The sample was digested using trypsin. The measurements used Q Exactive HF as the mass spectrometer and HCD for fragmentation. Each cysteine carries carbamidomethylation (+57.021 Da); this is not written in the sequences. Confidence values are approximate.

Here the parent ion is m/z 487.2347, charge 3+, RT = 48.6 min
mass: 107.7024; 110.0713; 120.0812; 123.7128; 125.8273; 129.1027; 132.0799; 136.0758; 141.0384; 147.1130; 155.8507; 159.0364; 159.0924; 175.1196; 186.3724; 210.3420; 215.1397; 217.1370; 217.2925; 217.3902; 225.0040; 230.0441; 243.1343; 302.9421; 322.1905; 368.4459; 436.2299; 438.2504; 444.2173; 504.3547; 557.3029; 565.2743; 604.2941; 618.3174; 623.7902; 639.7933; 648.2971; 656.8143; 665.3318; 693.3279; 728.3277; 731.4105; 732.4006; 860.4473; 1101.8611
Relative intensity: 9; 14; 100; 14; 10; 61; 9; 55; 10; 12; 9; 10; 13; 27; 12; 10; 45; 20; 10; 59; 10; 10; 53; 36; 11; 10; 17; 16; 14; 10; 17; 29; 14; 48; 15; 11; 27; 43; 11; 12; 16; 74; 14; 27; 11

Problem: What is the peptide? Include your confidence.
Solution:
1. FWRGGQYENFR 0.99

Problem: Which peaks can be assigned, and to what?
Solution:
  120.08 imm F
  136.08 imm Y
  159.09 imm W
  175.12 y(1)
  322.19 y(2)
  436.23 y(3)
  565.27 y(4)
  604.29 b(5)
  648.30 y(10)-NH3++
  656.81 y(10)++
  728.33 y(5)